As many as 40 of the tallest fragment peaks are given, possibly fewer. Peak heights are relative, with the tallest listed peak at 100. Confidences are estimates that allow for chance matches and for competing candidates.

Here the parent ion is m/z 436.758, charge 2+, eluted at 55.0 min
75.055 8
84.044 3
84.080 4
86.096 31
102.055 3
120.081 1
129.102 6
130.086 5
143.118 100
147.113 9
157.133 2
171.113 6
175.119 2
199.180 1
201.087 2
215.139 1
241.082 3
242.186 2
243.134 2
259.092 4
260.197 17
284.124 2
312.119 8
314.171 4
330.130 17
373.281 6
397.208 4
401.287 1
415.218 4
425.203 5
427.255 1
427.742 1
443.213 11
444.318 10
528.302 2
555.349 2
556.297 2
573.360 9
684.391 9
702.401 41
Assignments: 147.113: y1 +K, 260.197: y2 +L, 373.281: y3 +L, 444.318: y4 +A, 573.360: y5 +E, 702.401: y6 +E, 171.113: b2 +GI, 129.102: y1-18, 130.086: y1-17, 242.186: y2-18, 555.349: y5-18, 684.391: y6-18, 143.118: a2, 201.087: int(EA), 215.139: int(IE-28), 241.082: int(EE-18), 243.134: int(IE), 259.092: int(EE), 312.119: int(EEA-18), 314.171: int(EAL), 330.130: int(EEA), 427.255: int(EALL), 443.213: int(IEEA), 84.044: Imm-E-18, 84.080: Imm-K-17, 86.096: Imm-L/I, 102.055: Imm-E
Peptide matches: {"GIEEALLK": "99%"}
Modified residues: none | Elemental formula: C39H69N9O13 | Explained intensity: 90% | Bond coverage: 6 of 7 | Residues whose order the peaks leave open: G1-I2

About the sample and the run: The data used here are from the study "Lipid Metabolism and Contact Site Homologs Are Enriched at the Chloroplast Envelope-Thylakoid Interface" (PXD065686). Source organism: Lathyrus oleraceus. Pea chloroplasts were lysed, and membranes were separated on discontinuous then continuous sucrose gradients. Fractions were TCA-precipitated, gel-loaded and digested in-gel with trypsin. Peptides were run by nano-LC-MS/MS on a CSH C18 column with an Orbitrap Eclipse and searched with Mascot. Experimental condition: material: chloroplast membrane fraction; extract: sucrose gradient membrane fraction, in-gel tryptic digest. Protein digestion was performed with trypsin. Note that the instrument was Orbitrap Eclipse.